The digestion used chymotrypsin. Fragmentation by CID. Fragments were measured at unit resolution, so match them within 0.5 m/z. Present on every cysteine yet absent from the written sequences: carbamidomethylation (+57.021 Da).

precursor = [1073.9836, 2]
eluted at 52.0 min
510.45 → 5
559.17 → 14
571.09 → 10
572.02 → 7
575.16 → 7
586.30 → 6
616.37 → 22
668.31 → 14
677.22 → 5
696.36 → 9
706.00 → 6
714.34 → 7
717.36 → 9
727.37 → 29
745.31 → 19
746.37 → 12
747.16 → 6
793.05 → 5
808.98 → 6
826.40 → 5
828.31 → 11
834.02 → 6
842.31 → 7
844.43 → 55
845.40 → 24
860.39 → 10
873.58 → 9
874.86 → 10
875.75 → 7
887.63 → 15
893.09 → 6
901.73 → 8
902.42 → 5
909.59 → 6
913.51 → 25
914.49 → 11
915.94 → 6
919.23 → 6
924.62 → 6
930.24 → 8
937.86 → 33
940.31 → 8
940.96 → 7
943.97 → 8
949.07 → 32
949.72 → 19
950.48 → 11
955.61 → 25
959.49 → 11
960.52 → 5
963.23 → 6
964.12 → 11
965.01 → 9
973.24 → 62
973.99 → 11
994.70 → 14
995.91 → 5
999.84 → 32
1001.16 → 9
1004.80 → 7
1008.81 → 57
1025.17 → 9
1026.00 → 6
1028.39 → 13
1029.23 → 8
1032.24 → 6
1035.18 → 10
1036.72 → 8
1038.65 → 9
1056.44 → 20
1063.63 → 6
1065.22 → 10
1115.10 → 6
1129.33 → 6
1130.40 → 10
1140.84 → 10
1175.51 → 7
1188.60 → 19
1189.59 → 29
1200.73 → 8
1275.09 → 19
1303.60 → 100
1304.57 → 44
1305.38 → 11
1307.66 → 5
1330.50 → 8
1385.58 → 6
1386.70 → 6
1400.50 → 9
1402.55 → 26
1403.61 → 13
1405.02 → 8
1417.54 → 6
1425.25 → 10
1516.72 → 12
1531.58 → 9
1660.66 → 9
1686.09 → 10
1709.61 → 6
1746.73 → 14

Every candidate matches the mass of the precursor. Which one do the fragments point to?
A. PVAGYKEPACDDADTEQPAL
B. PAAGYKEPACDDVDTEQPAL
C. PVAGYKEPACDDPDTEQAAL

C (PVAGYKEPACDDPDTEQAAL). Matched fragment ions of the b and y series: 17 for A, 9 for B and 20 for C.

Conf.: very high, 99%
Explained peaks: y8 = 844.43; y9 = 959.49; y13 = 1402.55; y14 = 1531.58; b6 = 616.37; b7 = 745.31; b9 = 913.51; b11 = 1188.60; b12 = 1303.60; b13 = 1400.50; b16++ = 873.58; b17++ = 937.86; b18++ = 973.24; b19++ = 1008.81; y8-H2O = 826.40; y13-NH3 = 1385.58; b7-H2O = 727.37; a7 = 717.36; y10-H2O or b10-NH3 = 1056.44; parent-H2O++ = 1065.22; b7 isotope = 746.37; y8 isotope = 845.40; b9 isotope = 914.49; y9 isotope = 960.52; b12 isotope = 1304.57; y13-NH3 isotope = 1386.70; y13 isotope = 1403.61